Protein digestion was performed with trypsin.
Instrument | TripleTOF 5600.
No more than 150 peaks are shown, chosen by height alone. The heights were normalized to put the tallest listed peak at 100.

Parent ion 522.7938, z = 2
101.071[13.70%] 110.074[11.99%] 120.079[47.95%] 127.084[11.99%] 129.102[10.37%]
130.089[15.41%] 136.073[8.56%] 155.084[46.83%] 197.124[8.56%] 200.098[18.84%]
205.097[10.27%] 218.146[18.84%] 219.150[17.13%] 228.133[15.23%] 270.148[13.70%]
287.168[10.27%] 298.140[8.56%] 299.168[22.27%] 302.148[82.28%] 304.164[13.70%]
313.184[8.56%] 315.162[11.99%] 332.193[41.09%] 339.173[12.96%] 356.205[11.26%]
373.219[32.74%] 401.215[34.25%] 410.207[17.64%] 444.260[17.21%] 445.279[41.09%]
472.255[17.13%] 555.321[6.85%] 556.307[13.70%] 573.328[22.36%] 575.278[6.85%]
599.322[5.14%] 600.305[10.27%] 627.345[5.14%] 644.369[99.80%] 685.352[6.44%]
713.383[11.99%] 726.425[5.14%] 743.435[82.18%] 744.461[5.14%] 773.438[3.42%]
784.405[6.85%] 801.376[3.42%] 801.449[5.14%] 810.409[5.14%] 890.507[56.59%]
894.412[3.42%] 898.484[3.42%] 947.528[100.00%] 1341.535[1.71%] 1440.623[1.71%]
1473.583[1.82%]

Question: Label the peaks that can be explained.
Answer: 218.146 = y2 +AK, 332.193 = y3 +N, 445.279 = y4 +L, 573.328 = y5 +Q, 287.168 = y5++, 644.369 = y6 +A, 743.435 = y7 +V, 890.507 = y8 +F, 947.528 = y9 +G, 155.084 = b2 +PG, 302.148 = b3 +F, 401.215 = b4 +V, 472.255 = b5 +A, 600.305 = b6 +Q, 713.383 = b7 +L, 898.484 = b9 +NA, 129.102 = y1-H2O, 315.162 = y3-NH3, 556.307 = y5-NH3, 627.345 = y6-NH3, 726.425 = y7-NH3, 810.409 = b8-NH3, 127.084 = a2, 373.219 = a4, 444.260 = a5, 205.097 = internal GF, 228.133 = internal LN, 299.168 = internal VAQ, 304.164 = internal GFV, 313.184 = internal AQL, 101.071 = immonium Q, 120.079 = immonium F

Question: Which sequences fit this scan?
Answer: PGFVAQLNAK, almost certain, 99%

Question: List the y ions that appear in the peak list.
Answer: y2, y3, y4, y5, y6, y7, y8 and y9.